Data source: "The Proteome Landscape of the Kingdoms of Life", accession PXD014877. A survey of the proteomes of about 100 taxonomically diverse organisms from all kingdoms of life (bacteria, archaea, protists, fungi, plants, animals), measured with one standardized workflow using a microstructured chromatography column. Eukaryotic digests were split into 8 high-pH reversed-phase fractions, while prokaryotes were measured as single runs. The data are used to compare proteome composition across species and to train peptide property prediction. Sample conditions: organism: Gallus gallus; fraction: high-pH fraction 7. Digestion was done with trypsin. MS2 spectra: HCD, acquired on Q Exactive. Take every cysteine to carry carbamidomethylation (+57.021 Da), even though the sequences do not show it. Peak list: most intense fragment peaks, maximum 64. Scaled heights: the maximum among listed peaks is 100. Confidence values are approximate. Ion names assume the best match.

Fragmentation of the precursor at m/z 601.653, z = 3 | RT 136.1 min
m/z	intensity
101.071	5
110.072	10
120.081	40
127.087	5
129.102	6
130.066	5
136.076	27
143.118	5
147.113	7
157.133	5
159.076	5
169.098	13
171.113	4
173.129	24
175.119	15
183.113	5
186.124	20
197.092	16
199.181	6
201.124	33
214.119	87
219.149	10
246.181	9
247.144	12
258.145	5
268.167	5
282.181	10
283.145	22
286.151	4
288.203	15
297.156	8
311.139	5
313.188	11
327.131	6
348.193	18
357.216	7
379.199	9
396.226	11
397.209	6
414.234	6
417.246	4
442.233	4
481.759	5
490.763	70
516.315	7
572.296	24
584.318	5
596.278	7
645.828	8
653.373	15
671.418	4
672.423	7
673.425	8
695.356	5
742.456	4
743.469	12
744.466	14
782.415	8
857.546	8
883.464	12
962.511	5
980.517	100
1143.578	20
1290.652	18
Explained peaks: y8 = 980.517; b2 = 214.119; y8²⁺ = 490.763; imm. F = 120.081; int. VT = 201.124; imm. Y = 136.076; y9²⁺ = 572.296; int. VT-CO = 173.129; int. FY-CO = 283.145; a2 = 186.124; y9 = 1143.578; y10 = 1290.652; int. TVF = 348.193; b2-NH3 = 197.092; y2 = 288.203; y1 = 175.119; y5 = 653.373; int. VF = 247.144; y7 = 883.464; b4-H2O = 396.226; b3 = 313.188; int. VF-CO = 219.149; imm. H = 110.072; y10²⁺ = 645.828; y6 = 782.415; y4 = 516.315; b4 = 414.234; b4-NH3 = 397.209; y8-H2O²⁺ = 481.759; int. FY = 311.139; int. VT-H2O = 183.113; y8-H2O = 962.511; y11²⁺ = 695.356; y7²⁺ = 442.233; y3 = 417.246
Peptide: VNVTVFYPTEHVELR (near certain)
Modified residues: none
Chemical formula: C83H127N21O24
Theoretical neutral mass: 1801.9363 Da
Intensity explained: 78%
Bonds covered: 13 of 14
Precursor neutral mass: 1801.937 Da
Residues whose order the peaks leave open: V1-N2